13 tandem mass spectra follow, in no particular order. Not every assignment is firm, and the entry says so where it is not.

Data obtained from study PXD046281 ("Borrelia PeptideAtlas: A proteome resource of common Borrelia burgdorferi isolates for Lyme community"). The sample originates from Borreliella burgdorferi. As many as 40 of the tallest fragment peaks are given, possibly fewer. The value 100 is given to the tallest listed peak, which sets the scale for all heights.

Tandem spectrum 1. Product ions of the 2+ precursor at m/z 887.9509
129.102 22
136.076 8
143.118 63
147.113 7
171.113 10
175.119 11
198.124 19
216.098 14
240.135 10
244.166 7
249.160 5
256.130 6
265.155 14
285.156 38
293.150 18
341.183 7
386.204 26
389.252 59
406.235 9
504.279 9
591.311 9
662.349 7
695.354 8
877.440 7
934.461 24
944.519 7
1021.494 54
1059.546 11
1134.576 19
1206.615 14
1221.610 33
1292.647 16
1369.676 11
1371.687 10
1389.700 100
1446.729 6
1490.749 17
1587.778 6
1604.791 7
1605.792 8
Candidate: unknown

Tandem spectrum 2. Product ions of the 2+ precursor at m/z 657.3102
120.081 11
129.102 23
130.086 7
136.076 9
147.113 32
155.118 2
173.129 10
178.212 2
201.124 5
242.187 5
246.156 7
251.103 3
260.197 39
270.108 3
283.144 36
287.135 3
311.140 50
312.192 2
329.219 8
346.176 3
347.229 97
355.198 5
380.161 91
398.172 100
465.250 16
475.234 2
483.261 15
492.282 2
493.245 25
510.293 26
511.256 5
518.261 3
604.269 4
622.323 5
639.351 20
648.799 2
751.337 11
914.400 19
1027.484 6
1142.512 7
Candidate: no peptide assigned

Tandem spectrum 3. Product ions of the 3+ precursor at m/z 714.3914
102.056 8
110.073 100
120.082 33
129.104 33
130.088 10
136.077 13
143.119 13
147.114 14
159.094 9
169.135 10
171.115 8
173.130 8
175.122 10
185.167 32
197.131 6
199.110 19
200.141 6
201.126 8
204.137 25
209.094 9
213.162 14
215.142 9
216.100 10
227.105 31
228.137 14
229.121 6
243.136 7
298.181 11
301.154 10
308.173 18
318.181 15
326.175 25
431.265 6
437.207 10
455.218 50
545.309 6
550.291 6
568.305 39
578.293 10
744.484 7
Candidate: no confident match

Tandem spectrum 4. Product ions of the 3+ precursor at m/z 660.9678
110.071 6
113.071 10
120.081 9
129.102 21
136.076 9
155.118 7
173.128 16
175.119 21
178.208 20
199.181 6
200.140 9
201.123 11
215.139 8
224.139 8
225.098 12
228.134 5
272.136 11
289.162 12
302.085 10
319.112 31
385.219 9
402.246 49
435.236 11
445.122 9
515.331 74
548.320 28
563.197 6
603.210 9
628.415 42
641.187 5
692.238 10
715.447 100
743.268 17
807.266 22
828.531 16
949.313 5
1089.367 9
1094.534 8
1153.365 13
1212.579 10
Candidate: none found

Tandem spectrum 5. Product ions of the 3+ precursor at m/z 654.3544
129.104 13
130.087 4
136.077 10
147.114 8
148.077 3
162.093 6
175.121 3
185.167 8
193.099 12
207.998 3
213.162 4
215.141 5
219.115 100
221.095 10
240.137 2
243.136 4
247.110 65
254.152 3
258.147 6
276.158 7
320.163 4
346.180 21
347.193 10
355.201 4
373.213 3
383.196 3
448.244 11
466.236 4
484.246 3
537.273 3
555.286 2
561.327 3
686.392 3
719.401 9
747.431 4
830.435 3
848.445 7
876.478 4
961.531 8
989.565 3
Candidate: KEVLKGY[Phospho]VLEGTLTAEK picked at isotope +3 (high)
Theoretical neutral mass: 1957.0173 Da
Marked peaks: y(1) at 147.11; y(2) at 276.16; y(3) at 347.19; y(4) at 448.24; y(5) at 561.33; y(7) at 719.40; y(8) at 848.45; y(9) at 961.53; b(2) at 258.15; y(1)-18 at 129.10; y(1)-17 at 130.09; y(8)-18 at 830.44; b(2)-18 at 240.14; internal GTLT at 373.21; imm Y at 136.08

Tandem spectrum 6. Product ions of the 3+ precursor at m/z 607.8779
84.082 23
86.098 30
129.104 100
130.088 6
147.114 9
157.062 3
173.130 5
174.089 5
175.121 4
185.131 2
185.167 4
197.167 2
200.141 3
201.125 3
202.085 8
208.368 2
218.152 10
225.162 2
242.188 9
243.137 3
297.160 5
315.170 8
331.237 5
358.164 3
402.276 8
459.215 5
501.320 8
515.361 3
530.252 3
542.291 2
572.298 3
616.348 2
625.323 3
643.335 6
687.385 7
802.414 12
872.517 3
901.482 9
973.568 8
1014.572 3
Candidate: not identified

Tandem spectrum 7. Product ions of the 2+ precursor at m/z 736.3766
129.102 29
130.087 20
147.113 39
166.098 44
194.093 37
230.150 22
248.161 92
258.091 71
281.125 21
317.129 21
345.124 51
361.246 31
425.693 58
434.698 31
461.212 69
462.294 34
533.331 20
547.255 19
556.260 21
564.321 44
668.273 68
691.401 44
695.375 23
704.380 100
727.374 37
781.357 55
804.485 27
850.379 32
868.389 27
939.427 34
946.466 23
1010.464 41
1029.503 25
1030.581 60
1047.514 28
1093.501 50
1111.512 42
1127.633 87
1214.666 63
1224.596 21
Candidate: not identified

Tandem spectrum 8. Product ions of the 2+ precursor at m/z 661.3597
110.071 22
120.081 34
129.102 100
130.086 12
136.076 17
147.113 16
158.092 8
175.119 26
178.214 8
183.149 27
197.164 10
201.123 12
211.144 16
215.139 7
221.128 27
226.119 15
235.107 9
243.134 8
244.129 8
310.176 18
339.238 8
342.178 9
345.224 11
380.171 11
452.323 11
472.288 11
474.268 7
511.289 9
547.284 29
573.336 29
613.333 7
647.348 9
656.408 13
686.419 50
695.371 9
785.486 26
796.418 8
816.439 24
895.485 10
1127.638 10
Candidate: no confident match

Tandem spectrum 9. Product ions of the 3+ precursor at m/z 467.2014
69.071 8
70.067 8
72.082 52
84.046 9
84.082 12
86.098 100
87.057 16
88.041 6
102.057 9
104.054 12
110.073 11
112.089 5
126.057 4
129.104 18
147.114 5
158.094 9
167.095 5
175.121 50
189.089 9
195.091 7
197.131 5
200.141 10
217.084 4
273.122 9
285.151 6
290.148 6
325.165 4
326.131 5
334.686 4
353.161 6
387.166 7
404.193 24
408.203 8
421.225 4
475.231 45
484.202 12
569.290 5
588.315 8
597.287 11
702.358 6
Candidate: no peptide assigned

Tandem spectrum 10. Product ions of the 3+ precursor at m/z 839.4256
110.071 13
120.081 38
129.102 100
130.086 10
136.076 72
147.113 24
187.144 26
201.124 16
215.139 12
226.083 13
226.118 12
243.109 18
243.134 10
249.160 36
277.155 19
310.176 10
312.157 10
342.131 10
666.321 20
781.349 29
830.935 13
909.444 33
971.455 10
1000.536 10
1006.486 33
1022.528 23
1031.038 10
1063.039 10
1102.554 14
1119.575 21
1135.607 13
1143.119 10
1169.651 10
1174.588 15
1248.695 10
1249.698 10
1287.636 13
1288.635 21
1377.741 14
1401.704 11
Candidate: unassigned

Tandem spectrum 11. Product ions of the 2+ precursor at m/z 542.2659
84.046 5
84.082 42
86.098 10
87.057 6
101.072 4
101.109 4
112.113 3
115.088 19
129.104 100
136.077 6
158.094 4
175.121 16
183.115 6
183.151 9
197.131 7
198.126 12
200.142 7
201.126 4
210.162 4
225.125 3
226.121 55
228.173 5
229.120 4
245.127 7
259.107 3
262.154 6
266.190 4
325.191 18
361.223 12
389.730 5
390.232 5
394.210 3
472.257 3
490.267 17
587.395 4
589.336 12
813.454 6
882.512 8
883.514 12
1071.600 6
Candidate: unidentified

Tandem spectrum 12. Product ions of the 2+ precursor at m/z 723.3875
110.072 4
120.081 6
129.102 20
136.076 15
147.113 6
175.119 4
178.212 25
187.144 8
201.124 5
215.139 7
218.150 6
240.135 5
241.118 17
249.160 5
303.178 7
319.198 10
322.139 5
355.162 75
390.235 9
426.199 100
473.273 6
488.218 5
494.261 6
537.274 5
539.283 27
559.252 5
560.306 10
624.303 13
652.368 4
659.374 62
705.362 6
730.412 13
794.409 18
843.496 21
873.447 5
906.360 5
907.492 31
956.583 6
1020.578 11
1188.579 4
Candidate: none found

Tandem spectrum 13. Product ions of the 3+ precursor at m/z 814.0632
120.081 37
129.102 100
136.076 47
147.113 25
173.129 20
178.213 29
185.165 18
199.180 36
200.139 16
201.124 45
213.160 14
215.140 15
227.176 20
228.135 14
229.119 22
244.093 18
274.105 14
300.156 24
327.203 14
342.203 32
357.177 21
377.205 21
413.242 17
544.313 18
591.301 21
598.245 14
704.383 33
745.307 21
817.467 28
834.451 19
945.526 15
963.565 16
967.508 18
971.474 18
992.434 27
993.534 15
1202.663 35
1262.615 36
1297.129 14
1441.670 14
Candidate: ILDALGDLS[Phospho]SISDDQLLDVTEK (medium); ILDALGDLSS[Phospho]ISDDQLLDVTEK (very low)
The doubt is over which residue is modified.
Marked peaks (first sequence): y(1) at 147.11; y(3) at 377.21; y(5) at 591.30; y(6) at 704.38; y(7) at 817.47; y(8) at 945.53; y(11) at 1262.62; b(2) at 227.18; b(3) at 342.20; b(4) at 413.24; y(1)-18 at 129.10; b(10)-98 at 967.51; a(2) at 199.18; internal LDA at 300.16; internal DQL at 357.18